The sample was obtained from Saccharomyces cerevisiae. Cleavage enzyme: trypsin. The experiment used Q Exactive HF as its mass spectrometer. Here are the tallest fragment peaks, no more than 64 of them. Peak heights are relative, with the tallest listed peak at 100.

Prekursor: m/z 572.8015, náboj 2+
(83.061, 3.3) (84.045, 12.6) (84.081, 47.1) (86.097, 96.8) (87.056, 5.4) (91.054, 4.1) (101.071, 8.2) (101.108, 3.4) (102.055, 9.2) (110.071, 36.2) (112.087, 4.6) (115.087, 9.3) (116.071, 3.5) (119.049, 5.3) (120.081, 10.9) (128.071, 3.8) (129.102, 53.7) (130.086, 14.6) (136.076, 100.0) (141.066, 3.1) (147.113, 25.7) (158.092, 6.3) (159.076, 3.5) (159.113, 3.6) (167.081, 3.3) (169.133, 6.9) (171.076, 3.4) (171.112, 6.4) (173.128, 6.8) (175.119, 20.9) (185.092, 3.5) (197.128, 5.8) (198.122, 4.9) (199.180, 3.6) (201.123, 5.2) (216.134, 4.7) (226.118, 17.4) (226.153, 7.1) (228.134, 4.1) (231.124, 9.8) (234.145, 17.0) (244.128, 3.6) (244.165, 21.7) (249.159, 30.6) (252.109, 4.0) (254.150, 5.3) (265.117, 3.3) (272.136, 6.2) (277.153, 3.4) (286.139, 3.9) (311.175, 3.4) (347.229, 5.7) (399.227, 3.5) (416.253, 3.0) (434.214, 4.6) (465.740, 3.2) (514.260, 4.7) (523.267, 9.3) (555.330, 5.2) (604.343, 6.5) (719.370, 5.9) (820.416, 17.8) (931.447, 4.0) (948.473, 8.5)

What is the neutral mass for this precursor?
1143.588 Da, from (m/z − 1.00728) × 2.

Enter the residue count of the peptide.
Residues: 10.

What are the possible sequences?
1. VPQTDLNTTR, probability 99%

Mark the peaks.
{"imm(Q-NH3)": 84.045, "imm(L/I)": 86.097, "imm(N)": 87.056, "imm(Q)": 101.071, "imm(R-NH3)": 112.087, "y1-NH3": 158.092, "a2": 169.133, "y1": 175.119, "b2": 197.128, "y8-H2O++": 465.740, "y9-H2O++": 514.260, "y9++": 523.267, "y5": 604.343, "y6": 719.370, "y7": 820.416, "y8-NH3": 931.447, "y8": 948.473}

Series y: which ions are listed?
y1, y5, y6, y7, y8 and y9.

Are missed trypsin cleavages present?
Zero.

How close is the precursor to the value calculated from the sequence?
Expected m/z 572.8015; deviation 0.0 ppm.

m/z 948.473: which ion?
Ion y8 is the peak at m/z 948.473: the last 8 residues (QTDLNTTR), charge 1+.